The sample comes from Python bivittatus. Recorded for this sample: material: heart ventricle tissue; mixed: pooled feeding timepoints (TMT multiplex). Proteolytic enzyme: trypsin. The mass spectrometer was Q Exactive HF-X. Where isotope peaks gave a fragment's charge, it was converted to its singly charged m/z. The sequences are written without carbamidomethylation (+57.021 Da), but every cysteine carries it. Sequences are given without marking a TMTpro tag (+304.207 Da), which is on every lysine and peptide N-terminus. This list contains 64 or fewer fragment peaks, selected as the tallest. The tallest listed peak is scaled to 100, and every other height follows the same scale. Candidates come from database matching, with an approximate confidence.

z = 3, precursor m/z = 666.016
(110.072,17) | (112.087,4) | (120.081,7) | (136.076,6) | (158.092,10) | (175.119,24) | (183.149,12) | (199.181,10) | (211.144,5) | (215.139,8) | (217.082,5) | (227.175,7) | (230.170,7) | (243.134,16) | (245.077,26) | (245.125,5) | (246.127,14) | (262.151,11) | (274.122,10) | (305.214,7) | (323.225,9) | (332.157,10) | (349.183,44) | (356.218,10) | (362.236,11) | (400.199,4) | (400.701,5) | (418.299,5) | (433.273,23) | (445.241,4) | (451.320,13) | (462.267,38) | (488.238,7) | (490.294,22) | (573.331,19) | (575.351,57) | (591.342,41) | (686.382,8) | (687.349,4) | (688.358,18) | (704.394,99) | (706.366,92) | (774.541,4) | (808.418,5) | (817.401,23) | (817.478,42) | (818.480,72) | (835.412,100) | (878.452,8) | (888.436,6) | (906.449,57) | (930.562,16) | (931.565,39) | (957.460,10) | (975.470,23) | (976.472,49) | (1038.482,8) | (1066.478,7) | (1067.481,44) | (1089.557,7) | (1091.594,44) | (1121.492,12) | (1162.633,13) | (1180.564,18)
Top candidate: GAGTDEACLIEILSSR
How sure: very strong, 99%
Formula: C77[13C]7H143N21[15N]2O30S | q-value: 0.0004 | Species: Python bivittatus | Precursor neutral mass: 1995.026 Da | Residues the ladder does not order: none
Fragment matches: 175.119 y1, 262.151 y2, 349.183 y3, 462.267 y4, 575.351 y5, 704.394 y6, 817.478 y7, 930.562 y8, 362.236 b1, 433.273 b2, 490.294 b3, 591.342 b4, 706.366 b5, 835.412 b6, 906.449 b7, 1066.478 b8, 158.092 y1-NH3, 245.125 y2-NH3, 332.157 y3-NH3, 445.241 y4-NH3, 686.382 y6-H2O, 573.331 b4-H2O, 688.358 b5-H2O, 817.401 b6-H2O, 888.436 b7-H2O, 878.452 a7, 1038.482 a8, 199.181 int. LI-CO, 215.139 int. IE-CO, 217.082 int. TD, 227.175 int. LI, 243.134 int. IE, 245.077 int. DE, 246.127 int. CL-CO, 274.122 int. CL, 356.218 int. LIE, 112.087 immonium R-NH3, 305.214 whole tag